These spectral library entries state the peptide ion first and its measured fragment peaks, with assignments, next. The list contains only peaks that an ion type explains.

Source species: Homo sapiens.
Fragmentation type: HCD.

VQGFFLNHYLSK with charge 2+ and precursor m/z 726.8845
mz: 110.071 h: 1259 annotation: imm(H)
mz: 120.081 h: 2563 annotation: imm(F)
mz: 129.102 h: 2166 annotation: y1-H2O
mz: 130.086 h: 762 annotation: y1-NH3
mz: 136.075 h: 2803 annotation: imm(Y)
mz: 147.112 h: 1881 annotation: y1
mz: 211.107 h: 3323 annotation: b2-NH3
mz: 228.134 h: 6592 annotation: b2
mz: 234.144 h: 3398 annotation: y2
mz: 285.155 h: 3594 annotation: b3
mz: 333.154 h: 1034 annotation: QGF internal
mz: 347.227 h: 1460 annotation: y3
mz: 352.163 h: 856 annotation: GFF internal
mz: 510.289 h: 1818 annotation: y4
mz: 528.253 h: 1071 annotation: LNHY internal
mz: 613.324 h: 1962 annotation: y10²⁺
mz: 647.346 h: 2366 annotation: y5
mz: 668.344 h: 2377 annotation: y11-H2O²⁺
mz: 668.837 h: 4185 annotation: y11-NH3²⁺
mz: 677.348 h: 933 annotation: y11²⁺
mz: 744.366 h: 806 annotation: y6-NH3
mz: 761.390 h: 2861 annotation: y6
mz: 788.406 h: 765 annotation: b7-H2O
mz: 874.473 h: 2488 annotation: y7
mz: 1021.545 h: 4790 annotation: y8
mz: 1168.605 h: 1692 annotation: y9
mz: 1207.619 h: 958 annotation: y10-H2O
mz: 1208.610 h: 1576 annotation: y10-NH3
mz: 1225.632 h: 10000 annotation: y10
Assignment confidence: near certain, 99%

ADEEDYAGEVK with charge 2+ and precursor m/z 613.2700
mz: 129.103 h: 580 annotation: y1-H2O
mz: 130.087 h: 966 annotation: y1-NH3
mz: 136.077 h: 3186 annotation: imm(Y)
mz: 147.114 h: 2162 annotation: y1
mz: 159.078 h: 4507 annotation: a2
mz: 187.073 h: 7324 annotation: b2
mz: 217.083 h: 640 annotation: DE-CO internal
mz: 231.098 h: 448 annotation: EE-CO internal
mz: 241.084 h: 762 annotation: EE-H2O internal
mz: 245.079 h: 3301 annotation: DE internal
mz: 246.183 h: 4460 annotation: y2
mz: 258.111 h: 732 annotation: AGE internal
mz: 259.094 h: 790 annotation: EE internal
mz: 298.104 h: 586 annotation: b3-H2O
mz: 316.115 h: 2142 annotation: b3
mz: 356.112 h: 1584 annotation: DEE-H2O internal
mz: 357.216 h: 550 annotation: y3-H2O
mz: 374.124 h: 783 annotation: DEE internal
mz: 407.160 h: 562 annotation: DYAG internal
mz: 408.145 h: 529 annotation: EDY internal
mz: 432.248 h: 4658 annotation: y4
mz: 503.285 h: 7573 annotation: y5
mz: 666.351 h: 6616 annotation: y6
mz: 781.380 h: 10000 annotation: y7
mz: 892.407 h: 666 annotation: y8-H2O
mz: 910.428 h: 6611 annotation: y8
mz: 1021.451 h: 2145 annotation: y9-H2O
mz: 1039.464 h: 4932 annotation: y9
mz: 1154.499 h: 1007 annotation: y10
Assignment confidence: near certain, 99%

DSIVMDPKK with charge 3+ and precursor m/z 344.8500
mz: 129.103 h: 3796 annotation: y1-H2O
mz: 130.087 h: 999 annotation: y1-NH3
mz: 147.114 h: 1345 annotation: y1
mz: 173.130 h: 2423 annotation: SI-CO internal
mz: 175.073 h: 4927 annotation: a2
mz: 178.122 h: 791 annotation: y3-NH3²⁺
mz: 183.115 h: 470 annotation: SI-H2O internal
mz: 185.057 h: 304 annotation: b2-H2O
mz: 185.166 h: 3987 annotation: IV-CO internal
mz: 186.635 h: 6289 annotation: y3²⁺
mz: 201.125 h: 1876 annotation: SI internal
mz: 203.068 h: 1711 annotation: b2
mz: 203.123 h: 2235 annotation: VM-CO internal
mz: 213.161 h: 1021 annotation: IV internal
mz: 226.157 h: 4934 annotation: PK internal
mz: 231.118 h: 435 annotation: VM internal
mz: 247.077 h: 763 annotation: MD internal
mz: 257.199 h: 866 annotation: y2-H2O
mz: 258.185 h: 238 annotation: y2-NH3
mz: 275.210 h: 1890 annotation: y2
mz: 298.139 h: 1627 annotation: b3-H2O
mz: 309.671 h: 379 annotation: y5²⁺
mz: 316.153 h: 917 annotation: b3
mz: 341.185 h: 363 annotation: DPK internal
mz: 354.252 h: 760 annotation: y3-H2O
mz: 359.203 h: 1764 annotation: y6²⁺
mz: 372.263 h: 10000 annotation: y3
mz: 470.263 h: 278 annotation: y4-NH3
mz: 487.290 h: 2357 annotation: y4
mz: 618.332 h: 5474 annotation: y5
mz: 717.403 h: 2588 annotation: y6
Assignment confidence: very likely, 90%